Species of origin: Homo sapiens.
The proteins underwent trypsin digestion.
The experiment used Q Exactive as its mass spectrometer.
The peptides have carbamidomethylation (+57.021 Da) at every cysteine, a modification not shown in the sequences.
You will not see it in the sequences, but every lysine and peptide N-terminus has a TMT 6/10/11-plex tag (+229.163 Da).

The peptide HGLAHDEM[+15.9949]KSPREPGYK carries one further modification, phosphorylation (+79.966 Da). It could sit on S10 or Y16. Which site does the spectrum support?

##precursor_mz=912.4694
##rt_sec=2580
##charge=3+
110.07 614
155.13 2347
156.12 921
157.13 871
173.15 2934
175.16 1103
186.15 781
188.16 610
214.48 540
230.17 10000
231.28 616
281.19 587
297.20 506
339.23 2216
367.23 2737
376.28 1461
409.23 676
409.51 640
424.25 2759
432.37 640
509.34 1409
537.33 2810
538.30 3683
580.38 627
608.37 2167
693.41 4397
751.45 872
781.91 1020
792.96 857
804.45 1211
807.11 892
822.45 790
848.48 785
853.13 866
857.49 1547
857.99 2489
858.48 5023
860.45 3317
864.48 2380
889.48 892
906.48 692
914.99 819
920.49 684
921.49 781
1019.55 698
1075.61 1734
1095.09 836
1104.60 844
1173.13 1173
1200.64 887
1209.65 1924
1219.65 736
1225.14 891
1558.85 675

The assignment to S10 agrees with y7++ at 538.30, y4 at 693.41 and y7 at 1075.61, while the assignment to Y16 does not. The modification lies on S10, hence HGLAHDEM[+15.9949]KS[+79.9663]PREPGYK.

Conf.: near certain
Peak annotations:
376.28  y1
693.41  y4
822.45  y5
1075.61  y7
538.30  y7++
367.23  b1
424.25  b2
537.33  b3
608.37  b4
860.45  b6
804.45  y5-H2O
751.45  y9-H3PO4++
889.48  y11-H3PO4++
781.91  b10-H3PO4++
339.23  a1
509.34  a3
580.38  a4
110.07  imm. H
230.17  tag ion